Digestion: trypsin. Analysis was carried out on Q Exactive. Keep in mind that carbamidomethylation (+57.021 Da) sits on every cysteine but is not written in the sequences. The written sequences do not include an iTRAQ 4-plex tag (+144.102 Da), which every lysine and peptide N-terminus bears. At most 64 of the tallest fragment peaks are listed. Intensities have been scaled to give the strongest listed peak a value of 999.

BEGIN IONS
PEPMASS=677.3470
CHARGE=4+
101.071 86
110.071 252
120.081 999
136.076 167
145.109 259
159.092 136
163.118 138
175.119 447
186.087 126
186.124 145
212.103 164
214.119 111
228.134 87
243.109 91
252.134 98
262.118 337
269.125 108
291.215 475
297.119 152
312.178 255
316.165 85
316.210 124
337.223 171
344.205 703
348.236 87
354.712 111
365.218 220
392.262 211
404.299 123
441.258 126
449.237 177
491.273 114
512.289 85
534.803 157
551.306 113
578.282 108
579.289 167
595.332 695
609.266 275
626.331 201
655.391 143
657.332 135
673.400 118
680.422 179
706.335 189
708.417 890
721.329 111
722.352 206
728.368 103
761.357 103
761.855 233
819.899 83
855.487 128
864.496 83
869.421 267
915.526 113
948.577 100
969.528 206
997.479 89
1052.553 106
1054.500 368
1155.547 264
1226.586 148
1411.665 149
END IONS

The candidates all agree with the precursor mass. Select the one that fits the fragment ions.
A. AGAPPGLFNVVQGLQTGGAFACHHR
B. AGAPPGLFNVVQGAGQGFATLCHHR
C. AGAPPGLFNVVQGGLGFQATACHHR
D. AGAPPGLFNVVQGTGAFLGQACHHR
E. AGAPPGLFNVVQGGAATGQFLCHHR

E; AGAPPGLFNVVQGGAATGQFLCHHR.

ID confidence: 0.99
Ions assigned:
120.081: Imm-F
708.417: b7
344.205: b3
595.332: b6
175.119: y1
1054.500: y8
262.118: internal FN
609.266: y4
869.421: y6
1155.547: y9
145.109: cleaved tag
312.178: y2
110.071: Imm-H
761.855: y14-NH3^2+
365.218: internal PPGL
722.352: y5
969.528: b9
626.331: internal PPGLFN
706.335: y13^2+
680.422: a7
449.237: y3
1411.665: y13
1226.586: y10
186.124: internal NV-CO
855.487: b8
441.258: b4
186.087: internal QG
316.210: a3
214.119: internal NV
578.282: y9^2+
761.357: y14-H2O^2+
252.134: internal PPG
243.109: internal QGG
997.479: y7
228.134: internal VQ
101.071: Imm-Q
512.289: internal PPGLF
819.899: y15^2+